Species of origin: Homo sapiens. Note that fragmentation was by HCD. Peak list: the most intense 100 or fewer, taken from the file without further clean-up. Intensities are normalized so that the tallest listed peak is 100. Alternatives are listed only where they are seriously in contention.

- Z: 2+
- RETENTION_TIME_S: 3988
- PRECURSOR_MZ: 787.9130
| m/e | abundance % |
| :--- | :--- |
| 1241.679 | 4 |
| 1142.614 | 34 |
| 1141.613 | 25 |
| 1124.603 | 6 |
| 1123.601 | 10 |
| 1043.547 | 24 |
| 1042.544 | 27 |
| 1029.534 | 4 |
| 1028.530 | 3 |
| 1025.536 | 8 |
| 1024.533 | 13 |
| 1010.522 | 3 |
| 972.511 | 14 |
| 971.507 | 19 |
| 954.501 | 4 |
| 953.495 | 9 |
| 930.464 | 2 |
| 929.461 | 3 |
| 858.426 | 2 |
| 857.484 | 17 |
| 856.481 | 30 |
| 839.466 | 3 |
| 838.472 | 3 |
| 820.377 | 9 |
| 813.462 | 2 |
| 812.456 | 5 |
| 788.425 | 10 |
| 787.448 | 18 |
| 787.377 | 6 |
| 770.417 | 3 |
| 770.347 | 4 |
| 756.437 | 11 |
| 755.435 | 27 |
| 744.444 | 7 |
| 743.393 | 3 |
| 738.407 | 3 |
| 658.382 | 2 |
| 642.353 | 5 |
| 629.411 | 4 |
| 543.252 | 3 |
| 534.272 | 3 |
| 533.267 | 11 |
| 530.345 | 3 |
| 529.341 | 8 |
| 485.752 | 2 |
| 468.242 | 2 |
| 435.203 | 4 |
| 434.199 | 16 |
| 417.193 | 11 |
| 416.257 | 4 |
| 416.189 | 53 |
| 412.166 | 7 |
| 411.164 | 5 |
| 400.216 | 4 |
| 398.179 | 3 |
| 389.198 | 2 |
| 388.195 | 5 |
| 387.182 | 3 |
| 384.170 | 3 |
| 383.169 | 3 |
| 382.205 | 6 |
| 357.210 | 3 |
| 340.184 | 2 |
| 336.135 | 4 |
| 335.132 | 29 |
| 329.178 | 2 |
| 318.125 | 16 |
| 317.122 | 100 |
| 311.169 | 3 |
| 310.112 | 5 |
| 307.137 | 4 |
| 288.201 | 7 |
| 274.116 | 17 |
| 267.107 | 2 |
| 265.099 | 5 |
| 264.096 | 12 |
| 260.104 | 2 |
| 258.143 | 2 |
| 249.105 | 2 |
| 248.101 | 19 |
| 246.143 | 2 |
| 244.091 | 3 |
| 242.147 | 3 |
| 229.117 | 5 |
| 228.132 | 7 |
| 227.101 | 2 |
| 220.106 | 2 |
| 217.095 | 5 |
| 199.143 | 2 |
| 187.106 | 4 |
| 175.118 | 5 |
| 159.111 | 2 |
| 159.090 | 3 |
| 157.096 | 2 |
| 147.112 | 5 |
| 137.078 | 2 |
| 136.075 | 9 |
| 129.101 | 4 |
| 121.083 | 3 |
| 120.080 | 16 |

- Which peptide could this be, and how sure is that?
  [Carbamyl]-GFSVVADTPELQRI
P(correct): 0.99
Next best: none in contention

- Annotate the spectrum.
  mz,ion
288.201,y2 +RI
416.257,y3 +Q
529.341,y4 +L
658.382,y5 +E
755.435,y6 +P
856.481,y7 +T
971.507,y8 +D
1042.544,y9 +A
1141.613,y10 +V
248.101,b2 +[Carbamyl]-GF
335.132,b3 +S
434.199,b4 +V
533.267,b5 +V
820.377,b8 +ADT
738.407,y6-NH3
838.472,y7-H2O
953.495,y8-H2O
1024.533,y9-H2O
1123.601,y10-H2O
317.122,b3-H2O
416.189,b4-H2O
220.106,a2
307.137,a3
159.111,internal SV-CO
187.106,internal SV
199.143,internal VV
227.101,internal PE
242.147,internal LQ
340.184,internal PEL
357.210,internal SVVA
387.182,internal VADT
468.242,internal PELQ
120.080,Imm-F
121.083,Imm-F 13C
249.105,b2 13C
318.125,b3-H2O 13C
336.135,b3 13C
417.193,b4-H2O 13C
435.203,b4 13C
530.345,y4 13C
534.272,b5 13C
756.437,y6 13C
857.484,y7 13C
954.501,y8-H2O 13C
972.511,y8 13C
1025.536,y9-H2O 13C
1043.547,y9 13C
1124.603,y10-H2O 13C
1142.614,y10 13C